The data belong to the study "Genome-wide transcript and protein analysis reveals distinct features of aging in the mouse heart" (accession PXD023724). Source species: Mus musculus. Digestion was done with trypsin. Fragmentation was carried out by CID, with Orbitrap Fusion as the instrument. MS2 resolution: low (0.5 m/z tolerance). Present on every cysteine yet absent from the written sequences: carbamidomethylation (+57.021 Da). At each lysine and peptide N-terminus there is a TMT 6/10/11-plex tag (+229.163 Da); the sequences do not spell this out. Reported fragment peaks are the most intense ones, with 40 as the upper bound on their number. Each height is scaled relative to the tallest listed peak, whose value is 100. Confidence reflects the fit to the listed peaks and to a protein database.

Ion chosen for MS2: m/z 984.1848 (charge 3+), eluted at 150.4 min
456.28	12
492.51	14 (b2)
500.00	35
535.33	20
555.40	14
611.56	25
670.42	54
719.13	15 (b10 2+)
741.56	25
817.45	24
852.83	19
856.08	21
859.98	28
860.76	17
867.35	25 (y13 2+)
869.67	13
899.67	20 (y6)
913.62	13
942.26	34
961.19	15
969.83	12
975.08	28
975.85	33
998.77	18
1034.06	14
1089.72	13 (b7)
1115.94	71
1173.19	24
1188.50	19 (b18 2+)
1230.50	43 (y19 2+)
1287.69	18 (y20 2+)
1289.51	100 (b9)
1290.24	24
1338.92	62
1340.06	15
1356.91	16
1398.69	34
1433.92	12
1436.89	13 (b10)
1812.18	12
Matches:
#1 FDLNSPWEAFPAYRQPPESLK [0.99]
Mods: only the fixed ones | Formula: C133[13C]8H206N30[15N]2O37 | Error: -3.6 ppm | Bonds covered: 8 of 20 | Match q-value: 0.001 | Organism: Mus musculus | Observed mass: 2949.533 Da